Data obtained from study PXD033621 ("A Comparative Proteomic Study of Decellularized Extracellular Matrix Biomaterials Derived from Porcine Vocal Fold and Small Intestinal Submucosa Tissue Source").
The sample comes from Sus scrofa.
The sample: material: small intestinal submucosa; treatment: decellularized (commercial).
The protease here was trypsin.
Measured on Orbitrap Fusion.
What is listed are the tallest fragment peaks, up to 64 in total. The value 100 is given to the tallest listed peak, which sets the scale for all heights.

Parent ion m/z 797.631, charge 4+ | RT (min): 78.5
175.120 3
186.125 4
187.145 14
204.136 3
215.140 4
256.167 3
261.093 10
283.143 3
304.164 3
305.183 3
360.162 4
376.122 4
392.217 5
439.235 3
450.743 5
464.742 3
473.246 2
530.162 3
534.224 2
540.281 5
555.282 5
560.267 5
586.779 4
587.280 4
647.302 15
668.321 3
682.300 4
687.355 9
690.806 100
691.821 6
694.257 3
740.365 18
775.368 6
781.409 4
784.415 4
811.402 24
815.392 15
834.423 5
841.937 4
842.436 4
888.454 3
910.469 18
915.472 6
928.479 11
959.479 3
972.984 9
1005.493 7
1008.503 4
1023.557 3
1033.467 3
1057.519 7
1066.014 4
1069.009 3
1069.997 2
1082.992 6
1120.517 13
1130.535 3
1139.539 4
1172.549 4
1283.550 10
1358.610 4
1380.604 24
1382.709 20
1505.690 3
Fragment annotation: y2 +GK = 204.136; y3 +T = 305.183; y4 +S = 392.217; y5 +Y = 555.282; y7 +GQ = 740.365; y8 +A = 811.402; y9 +V = 910.469; y10 +L = 1023.557; y13 +PM(diox)V = 1382.709; y15^2 +GK = 784.415; y16^2 +D = 841.937; y17^2 +F = 915.472; y18^2 +D = 972.984; y19^2 +A = 1008.503; y20^2 +D = 1066.014; y21^2 +E = 1130.535; b5 = 560.267; b6 +S = 647.302; b8 +PA = 815.392; b9 +L = 928.479; b9^2 = 464.742; b10 +E = 1057.519; b11 +D = 1172.549; b11^2 = 586.779; b13 +AD = 1358.610; b14 +F = 1505.690; b19^2 = 1033.467; b20^2 +V = 1082.992; b21^2 +L = 1139.539; y2-H2O = 186.125; int PM(diox) = 261.093; int PM(diox)V = 360.162; int PM(diox)VL = 473.246; b11^2 iso1 = 587.280; y16^2 iso1 = 842.436
Leading candidate: FGAFHSPALEDADFDGKPM(diox)VLVAGQYSTGK
Conf.: probable, 85%
PTMs: dioxidation on M19 | Chemical formula: C143H211N35O46S | Bonds covered: 20 of 29 | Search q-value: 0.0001 | Residues whose order the peaks leave open: F1-H5, P7-A8, G16-K17, P18-M19, G24-Q25, G29-K30